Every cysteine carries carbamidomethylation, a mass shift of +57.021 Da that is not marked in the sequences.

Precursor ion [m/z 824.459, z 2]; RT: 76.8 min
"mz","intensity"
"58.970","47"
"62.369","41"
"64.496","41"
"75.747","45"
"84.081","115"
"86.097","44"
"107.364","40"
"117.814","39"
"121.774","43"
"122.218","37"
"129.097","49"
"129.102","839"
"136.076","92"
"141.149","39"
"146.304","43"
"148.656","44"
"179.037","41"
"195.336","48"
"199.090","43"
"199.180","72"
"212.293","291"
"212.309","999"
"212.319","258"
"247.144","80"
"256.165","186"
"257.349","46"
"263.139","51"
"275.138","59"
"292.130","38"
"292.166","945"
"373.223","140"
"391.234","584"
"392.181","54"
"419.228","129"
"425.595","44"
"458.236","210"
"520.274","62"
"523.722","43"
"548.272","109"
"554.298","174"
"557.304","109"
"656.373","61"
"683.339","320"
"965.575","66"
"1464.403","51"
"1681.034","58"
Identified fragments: 84.081 is Imm-K-NH3, 86.097 is Imm-L/I, 136.076 is Imm-Y, 256.165 is int(VVG), 263.139 is int(VY), 275.138 is b2-NH3, 292.166 is b2, 373.223 is b3-H2O, 391.234 is b3, 392.181 is int(VYE), 458.236 is y4, 520.274 is int(KVYE), 554.298 is b4, 557.304 is y5, 656.373 is y6, 683.339 is b5, 965.575 is y9
Possible identities: {"YKVYEPVLVVGPER": "99%"}
PTMs: none
Chemical formula: C78H122N18O21
Share of listed intensity explained: 47%
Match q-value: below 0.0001
Protein: Small subunit ribosomal protein S16 (CNAG_03780, J9VFY8)
Residues: 43-56
Precursor neutral mass: 1646.903 Da

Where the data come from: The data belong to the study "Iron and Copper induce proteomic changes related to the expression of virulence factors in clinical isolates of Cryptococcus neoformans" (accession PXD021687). In terms of species, the sample is from Cryptococcus neoformans VNI. Digest: trypsin. The experiment used Q Exactive HF as its mass spectrometer.